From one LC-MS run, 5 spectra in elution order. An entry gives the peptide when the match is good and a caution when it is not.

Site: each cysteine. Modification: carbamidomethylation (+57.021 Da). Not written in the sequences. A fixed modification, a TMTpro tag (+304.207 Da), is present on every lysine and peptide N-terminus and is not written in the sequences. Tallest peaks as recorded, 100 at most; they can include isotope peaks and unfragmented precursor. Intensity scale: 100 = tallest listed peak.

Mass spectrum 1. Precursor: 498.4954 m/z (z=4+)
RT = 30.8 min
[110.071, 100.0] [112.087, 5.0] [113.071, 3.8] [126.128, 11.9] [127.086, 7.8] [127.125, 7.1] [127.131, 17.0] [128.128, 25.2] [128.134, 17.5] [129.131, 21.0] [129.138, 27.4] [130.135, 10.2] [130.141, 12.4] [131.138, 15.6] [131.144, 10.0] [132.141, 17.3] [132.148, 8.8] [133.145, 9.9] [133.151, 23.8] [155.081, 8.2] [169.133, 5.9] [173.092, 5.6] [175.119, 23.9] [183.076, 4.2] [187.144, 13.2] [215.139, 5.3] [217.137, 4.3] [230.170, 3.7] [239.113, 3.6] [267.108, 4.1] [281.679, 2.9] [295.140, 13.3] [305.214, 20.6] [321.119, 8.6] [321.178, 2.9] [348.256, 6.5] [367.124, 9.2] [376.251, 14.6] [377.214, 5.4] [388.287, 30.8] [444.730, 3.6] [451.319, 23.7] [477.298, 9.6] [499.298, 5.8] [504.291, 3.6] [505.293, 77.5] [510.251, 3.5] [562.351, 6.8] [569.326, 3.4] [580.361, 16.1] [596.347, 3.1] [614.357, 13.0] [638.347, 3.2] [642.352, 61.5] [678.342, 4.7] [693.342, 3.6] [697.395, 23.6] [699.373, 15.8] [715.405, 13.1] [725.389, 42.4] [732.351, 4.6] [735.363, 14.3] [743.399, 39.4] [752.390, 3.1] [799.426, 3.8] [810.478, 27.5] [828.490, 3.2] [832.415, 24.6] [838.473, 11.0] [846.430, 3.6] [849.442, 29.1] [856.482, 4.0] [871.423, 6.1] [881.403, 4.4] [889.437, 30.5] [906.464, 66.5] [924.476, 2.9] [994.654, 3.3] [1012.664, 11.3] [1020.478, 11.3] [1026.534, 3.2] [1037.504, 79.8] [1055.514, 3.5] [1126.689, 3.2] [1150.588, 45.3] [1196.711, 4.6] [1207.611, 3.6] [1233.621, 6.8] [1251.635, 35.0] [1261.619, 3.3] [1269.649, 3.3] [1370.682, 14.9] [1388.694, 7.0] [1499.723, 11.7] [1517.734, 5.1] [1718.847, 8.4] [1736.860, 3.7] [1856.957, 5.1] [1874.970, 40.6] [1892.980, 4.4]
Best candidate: AEHTLMGPGGS(ph)THRR (confidence 0.90); or AEHTLMGPGGST(ph)HRR (confidence 0.05)
The doubt is over which residue is modified.
Precursor mass error: -0.2 ppm; Explained intensity: 68%; Neutral mass: 1989.952 Da; Order not fixed by the main ion series: M6-S11, T12-R14
Fragment assignments (first sequence): 110.071 is H immonium; 112.087 is R-NH3 immonium; 126.128 is tag reporter; 127.086 is int GP-CO; 127.125 is tag reporter; 127.131 is tag reporter; 128.128 is tag reporter; 128.134 is tag reporter; 129.131 is tag reporter; 129.138 is tag reporter; 130.135 is tag reporter; 130.141 is tag reporter; 131.138 is tag reporter; 131.144 is tag reporter; 132.141 is tag reporter; 132.148 is tag reporter; 133.145 is tag reporter; 133.151 is tag reporter; 155.081 is int GP; 175.119 is y1; 187.144 is int TL-CO; 215.139 is int TL; 239.113 is int HT; 267.108 is int EH; 305.214 is cleaved tag; 348.256 is a1; 376.251 is b1; 477.298 is a2; 505.293 is b2; 569.326 is y4; 614.357 is a3; 638.347 is y5-H3PO4; 642.352 is b3; 715.405 is a4; 725.389 is b4-H2O; 743.399 is b4; 752.390 is y7-H3PO4; 828.490 is a5; 838.473 is b5-H2O; 849.442 is y8-H3PO4; 856.482 is b5; 906.464 is y9-H3PO4; 1026.534 is b7-H2O; 1037.504 is y10-H3PO4; 1150.588 is y11-H3PO4; 1251.635 is y12-H3PO4; 1388.694 is y13-H3PO4; 1517.734 is y14-H3PO4

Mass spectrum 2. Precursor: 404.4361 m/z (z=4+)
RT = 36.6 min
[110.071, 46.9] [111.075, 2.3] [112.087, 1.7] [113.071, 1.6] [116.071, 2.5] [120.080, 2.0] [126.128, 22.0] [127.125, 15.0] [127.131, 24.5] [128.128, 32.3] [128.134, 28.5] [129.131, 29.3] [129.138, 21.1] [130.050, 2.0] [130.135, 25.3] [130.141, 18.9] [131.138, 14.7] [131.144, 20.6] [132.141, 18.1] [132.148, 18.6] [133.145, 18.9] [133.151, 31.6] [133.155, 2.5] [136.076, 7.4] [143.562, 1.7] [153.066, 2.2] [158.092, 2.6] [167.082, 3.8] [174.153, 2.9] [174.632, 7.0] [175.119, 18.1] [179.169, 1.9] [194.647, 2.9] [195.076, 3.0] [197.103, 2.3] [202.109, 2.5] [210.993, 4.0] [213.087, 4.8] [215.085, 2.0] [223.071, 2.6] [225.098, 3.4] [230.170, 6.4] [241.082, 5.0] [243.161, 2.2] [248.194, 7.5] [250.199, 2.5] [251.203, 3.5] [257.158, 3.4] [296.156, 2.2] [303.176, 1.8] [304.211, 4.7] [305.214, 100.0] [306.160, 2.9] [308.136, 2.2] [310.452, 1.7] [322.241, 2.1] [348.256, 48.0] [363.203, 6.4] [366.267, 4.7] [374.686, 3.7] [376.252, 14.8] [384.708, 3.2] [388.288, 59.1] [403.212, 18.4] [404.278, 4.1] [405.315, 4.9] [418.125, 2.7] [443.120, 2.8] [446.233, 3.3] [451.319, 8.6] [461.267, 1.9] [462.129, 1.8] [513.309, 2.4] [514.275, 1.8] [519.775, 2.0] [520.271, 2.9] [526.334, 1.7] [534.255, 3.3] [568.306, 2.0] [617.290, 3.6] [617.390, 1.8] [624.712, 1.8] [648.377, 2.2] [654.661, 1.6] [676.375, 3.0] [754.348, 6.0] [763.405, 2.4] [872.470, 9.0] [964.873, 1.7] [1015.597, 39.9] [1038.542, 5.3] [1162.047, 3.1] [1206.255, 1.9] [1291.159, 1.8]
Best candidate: AHYSHT(ph)MPMR (confidence 0.95)
Precursor mass error: -1.0 ppm; Explained intensity: 67%; Neutral mass: 1613.715 Da; Order not fixed by the main ion series: H5-T6
Fragment assignments: 110.071 is H immonium; 111.075 is H immonium 13C; 112.087 is R-NH3 immonium; 126.128 is tag reporter; 127.125 is tag reporter; 127.131 is tag reporter; 128.128 is tag reporter; 128.134 is tag reporter; 129.131 is tag reporter; 129.138 is tag reporter; 130.135 is tag reporter; 130.141 is tag reporter; 131.138 is tag reporter; 131.144 is tag reporter; 132.141 is tag reporter; 132.148 is tag reporter; 133.145 is tag reporter; 133.151 is tag reporter; 133.155 is tag reporter; 136.076 is Y immonium; 158.092 is y1-NH3; 175.119 is y1; 202.109 is y3++; 257.158 is b2++; 305.214 is cleaved tag; 306.160 is y2; 348.256 is a1; 376.252 is b1; 513.309 is b2; 534.255 is y4; 617.290 is y5-H3PO4; 648.377 is a3; 676.375 is b3; 754.348 is y6-H3PO4; 763.405 is b4

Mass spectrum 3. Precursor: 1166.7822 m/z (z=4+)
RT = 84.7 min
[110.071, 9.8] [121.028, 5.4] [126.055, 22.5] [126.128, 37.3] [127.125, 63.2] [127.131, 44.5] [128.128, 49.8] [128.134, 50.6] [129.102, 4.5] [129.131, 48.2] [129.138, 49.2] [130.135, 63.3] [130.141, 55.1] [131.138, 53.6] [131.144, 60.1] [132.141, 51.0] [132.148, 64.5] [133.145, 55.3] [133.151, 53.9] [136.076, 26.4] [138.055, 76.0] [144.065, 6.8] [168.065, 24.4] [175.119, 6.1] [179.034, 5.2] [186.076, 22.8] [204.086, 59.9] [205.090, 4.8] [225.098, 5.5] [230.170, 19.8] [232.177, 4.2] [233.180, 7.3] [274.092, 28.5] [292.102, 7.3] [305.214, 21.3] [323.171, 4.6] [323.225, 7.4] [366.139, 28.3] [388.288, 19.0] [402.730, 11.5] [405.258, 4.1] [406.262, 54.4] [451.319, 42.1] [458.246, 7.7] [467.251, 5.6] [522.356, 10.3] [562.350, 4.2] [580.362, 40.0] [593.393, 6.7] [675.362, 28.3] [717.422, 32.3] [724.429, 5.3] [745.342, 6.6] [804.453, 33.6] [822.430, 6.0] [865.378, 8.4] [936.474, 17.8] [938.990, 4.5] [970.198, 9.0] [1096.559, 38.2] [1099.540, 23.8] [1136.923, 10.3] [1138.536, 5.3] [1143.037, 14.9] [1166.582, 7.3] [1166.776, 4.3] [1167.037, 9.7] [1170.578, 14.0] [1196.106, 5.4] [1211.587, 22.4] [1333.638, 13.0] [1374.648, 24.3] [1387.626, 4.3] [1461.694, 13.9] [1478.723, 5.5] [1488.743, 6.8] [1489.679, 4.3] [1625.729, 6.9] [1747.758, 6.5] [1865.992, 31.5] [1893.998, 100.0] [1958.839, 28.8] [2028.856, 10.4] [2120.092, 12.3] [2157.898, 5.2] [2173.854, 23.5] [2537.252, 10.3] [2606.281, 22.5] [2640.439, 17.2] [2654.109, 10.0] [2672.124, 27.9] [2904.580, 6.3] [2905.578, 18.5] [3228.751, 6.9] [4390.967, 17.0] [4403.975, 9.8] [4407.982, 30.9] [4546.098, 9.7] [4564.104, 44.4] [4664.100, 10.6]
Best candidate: TPGDFNYAYQKPESTTES(ph)PDEEDYDYESHEK (confidence 0.70); or TPGDFNYAYQKPESTT(ph)ESPDEEDYDYESHEK (confidence 0.15); or TPGDFNYAYQKPEST(ph)TESPDEEDYDYESHEK (confidence 0.10)
The doubt is over which residue is modified.
Neutral mass: 4663.100 Da
Fragment assignments (first sequence): 110.071 is H immonium; 126.128 is tag reporter; 127.125 is tag reporter; 127.131 is tag reporter; 128.128 is tag reporter; 128.134 is tag reporter; 129.131 is tag reporter; 129.138 is tag reporter; 130.135 is tag reporter; 130.141 is tag reporter; 131.138 is tag reporter; 131.144 is tag reporter; 132.141 is tag reporter; 132.148 is tag reporter; 133.145 is tag reporter; 133.151 is tag reporter; 136.076 is Y immonium; 225.098 is int SH; 305.214 is cleaved tag; 402.730 is y4++; 406.262 is b1; 451.319 is y1; 458.246 is y5-H2O++; 467.251 is y5++; 562.350 is y2-H2O; 580.362 is y2; 675.362 is b4; 717.422 is y3; 724.429 is int YQK; 745.342 is y9++; 804.453 is y4; 822.430 is b5; 865.378 is y11-H2O++; 936.474 is b6; 938.990 is b11-NH3++; 1096.559 is y6; 1099.540 is b7; 1166.776 is parent++++; 1167.037 is parent++++ 13C; 1170.578 is b8; 1196.106 is b16-H2O++; 1211.587 is y7; 1333.638 is b9; 1374.648 is y8; 1461.694 is b10; 1489.679 is y9; 1747.758 is y11; 1865.992 is a11; 1893.998 is b11; 2028.856 is y14-H3PO4; 2120.092 is b13; 2157.898 is y15-H3PO4; 4664.100 is parent

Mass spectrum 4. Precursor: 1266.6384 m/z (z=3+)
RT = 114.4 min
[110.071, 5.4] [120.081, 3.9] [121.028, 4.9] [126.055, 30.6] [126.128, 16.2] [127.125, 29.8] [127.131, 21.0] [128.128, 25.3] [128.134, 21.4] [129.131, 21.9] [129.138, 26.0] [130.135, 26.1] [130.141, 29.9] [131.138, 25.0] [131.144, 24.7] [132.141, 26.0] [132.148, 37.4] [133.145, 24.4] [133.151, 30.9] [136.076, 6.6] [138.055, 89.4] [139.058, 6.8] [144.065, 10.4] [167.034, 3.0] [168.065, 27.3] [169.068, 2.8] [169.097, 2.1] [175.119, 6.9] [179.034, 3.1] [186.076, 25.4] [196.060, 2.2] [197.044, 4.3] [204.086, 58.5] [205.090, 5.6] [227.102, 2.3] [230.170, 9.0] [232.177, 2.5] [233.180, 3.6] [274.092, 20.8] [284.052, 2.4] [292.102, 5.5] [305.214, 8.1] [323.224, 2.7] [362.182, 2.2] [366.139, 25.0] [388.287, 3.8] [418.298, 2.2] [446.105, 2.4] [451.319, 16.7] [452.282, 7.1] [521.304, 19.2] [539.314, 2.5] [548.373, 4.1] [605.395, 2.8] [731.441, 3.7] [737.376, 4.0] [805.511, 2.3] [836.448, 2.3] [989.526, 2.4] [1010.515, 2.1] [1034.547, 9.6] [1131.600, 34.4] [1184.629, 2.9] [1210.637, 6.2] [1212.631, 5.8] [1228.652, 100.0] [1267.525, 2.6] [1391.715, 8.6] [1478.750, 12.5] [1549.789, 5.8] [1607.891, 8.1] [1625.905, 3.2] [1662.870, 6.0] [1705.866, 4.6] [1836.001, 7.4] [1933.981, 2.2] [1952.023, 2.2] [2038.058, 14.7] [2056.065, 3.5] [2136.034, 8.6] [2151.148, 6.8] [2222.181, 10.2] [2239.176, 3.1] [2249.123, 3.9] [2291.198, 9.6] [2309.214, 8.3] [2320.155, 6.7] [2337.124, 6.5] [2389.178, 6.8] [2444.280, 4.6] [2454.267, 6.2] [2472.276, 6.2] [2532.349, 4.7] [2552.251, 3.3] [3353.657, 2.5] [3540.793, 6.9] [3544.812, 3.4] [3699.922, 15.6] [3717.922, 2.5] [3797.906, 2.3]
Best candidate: FS(ph)PIEEAKDVESDLASYPPPTVSSSLTSR (confidence 0.99)
Precursor mass error: -0.3 ppm; Explained intensity: 60%; Neutral mass: 3796.893 Da; Order not fixed by the main ion series: S2-D9, V10-E11, S12-D13, P20-T21, S23-S28
Fragment assignments: 120.081 is F immonium; 126.128 is tag reporter; 127.125 is tag reporter; 127.131 is tag reporter; 128.128 is tag reporter; 128.134 is tag reporter; 129.131 is tag reporter; 129.138 is tag reporter; 130.135 is tag reporter; 130.141 is tag reporter; 131.138 is tag reporter; 131.144 is tag reporter; 132.141 is tag reporter; 132.148 is tag reporter; 133.145 is tag reporter; 133.151 is tag reporter; 136.076 is Y immonium; 175.119 is y1; 305.214 is cleaved tag; 452.282 is b1; 521.304 is b2-H3PO4; 731.441 is b4-H3PO4; 737.376 is y7; 836.448 is y8; 989.526 is b6-H3PO4; 1034.547 is y10; 1131.600 is y11; 1210.637 is y12-H2O; 1228.652 is y12; 1391.715 is y13; 1478.750 is y14; 1549.789 is y15; 1607.891 is b9-H3PO4; 1662.870 is y16; 1705.866 is b9; 1836.001 is b11-H3PO4; 1933.981 is b11; 2038.058 is b13-H3PO4; 2136.034 is b13; 2151.148 is b14-H3PO4; 2222.181 is b15-H3PO4; 2249.123 is b14; 2309.214 is b16-H3PO4; 2320.155 is b15; 2389.178 is b16-H2O; 2472.276 is b17-H3PO4; 2552.251 is b17-H2O; 3797.906 is parent

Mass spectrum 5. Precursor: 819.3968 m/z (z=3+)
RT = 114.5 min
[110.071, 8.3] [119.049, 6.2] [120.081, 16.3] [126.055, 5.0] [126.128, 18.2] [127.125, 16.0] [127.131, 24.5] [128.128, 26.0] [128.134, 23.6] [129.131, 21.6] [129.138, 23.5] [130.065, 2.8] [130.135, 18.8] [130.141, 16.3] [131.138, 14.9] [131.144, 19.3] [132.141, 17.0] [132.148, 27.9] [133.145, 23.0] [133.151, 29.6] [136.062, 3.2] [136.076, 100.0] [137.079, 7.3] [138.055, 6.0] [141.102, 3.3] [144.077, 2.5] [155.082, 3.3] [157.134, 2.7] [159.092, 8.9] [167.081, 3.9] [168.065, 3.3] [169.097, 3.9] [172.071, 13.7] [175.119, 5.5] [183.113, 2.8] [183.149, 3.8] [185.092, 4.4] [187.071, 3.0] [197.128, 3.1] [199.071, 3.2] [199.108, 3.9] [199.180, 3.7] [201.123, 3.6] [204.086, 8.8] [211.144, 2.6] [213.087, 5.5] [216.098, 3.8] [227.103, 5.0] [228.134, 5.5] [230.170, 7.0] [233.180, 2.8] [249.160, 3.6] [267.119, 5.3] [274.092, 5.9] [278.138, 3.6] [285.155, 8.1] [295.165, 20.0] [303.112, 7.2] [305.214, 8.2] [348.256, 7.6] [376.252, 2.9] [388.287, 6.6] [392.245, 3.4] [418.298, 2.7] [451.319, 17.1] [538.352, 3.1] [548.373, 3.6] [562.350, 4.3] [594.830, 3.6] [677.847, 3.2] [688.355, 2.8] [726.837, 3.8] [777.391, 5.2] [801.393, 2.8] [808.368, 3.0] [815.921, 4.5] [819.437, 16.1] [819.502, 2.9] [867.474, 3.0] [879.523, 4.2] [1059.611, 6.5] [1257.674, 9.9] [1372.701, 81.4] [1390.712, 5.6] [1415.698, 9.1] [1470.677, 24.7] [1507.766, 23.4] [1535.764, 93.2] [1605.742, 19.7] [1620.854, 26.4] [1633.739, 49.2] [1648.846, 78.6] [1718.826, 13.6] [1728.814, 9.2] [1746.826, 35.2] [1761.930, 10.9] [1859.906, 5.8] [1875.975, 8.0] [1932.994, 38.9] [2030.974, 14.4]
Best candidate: ARPITSEES(ph)DYLINGMYL (confidence 0.98)
Precursor mass error: +0.8 ppm; Explained intensity: 77%; Neutral mass: 2455.169 Da; Order not fixed by the main ion series: R2-E7, S9-D10, N14-G15, Y17-L18
Fragment assignments: 126.128 is tag reporter; 127.125 is tag reporter; 127.131 is tag reporter; 128.128 is tag reporter; 128.134 is tag reporter; 129.131 is tag reporter; 129.138 is tag reporter; 130.135 is tag reporter; 130.141 is tag reporter; 131.138 is tag reporter; 131.144 is tag reporter; 132.141 is tag reporter; 132.148 is tag reporter; 133.145 is tag reporter; 133.151 is tag reporter; 136.076 is Y immonium; 137.079 is Y immonium 13C; 144.077 is int NG-CO; 172.071 is int NG; 183.149 is int PI-CO; 211.144 is int PI; 228.134 is int IN; 285.155 is int ING; 295.165 is y2; 303.112 is int NGM; 305.214 is cleaved tag; 348.256 is a1; 376.252 is b1; 594.830 is b8++; 726.837 is b10-H2O++; 808.368 is b11-H2O++; 1059.611 is b7; 1257.674 is b9-H3PO4; 1372.701 is b10-H3PO4; 1470.677 is b10; 1535.764 is b11-H3PO4; 1605.742 is a11; 1633.739 is b11; 1648.846 is b12-H3PO4; 1718.826 is a12; 1728.814 is b12-H2O; 1746.826 is b12; 1761.930 is b13-H3PO4; 1859.906 is b13; 1875.975 is b14-H3PO4; 1932.994 is b15-H3PO4; 2030.974 is b15

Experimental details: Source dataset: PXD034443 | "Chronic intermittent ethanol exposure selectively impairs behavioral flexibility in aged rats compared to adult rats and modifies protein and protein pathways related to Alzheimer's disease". The biological source of the sample is Rattus norvegicus. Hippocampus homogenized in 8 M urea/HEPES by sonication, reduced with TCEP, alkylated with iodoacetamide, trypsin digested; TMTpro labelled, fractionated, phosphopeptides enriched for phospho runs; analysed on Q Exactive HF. The sample: material: hippocampus; time: aged (70 weeks old at start); extract: phosphopeptide enrichment; tmt mix: ethanol gavage and water gavage rats; fraction: 11. The digest was prepared with trypsin. Acquisition was done on Q Exactive HF.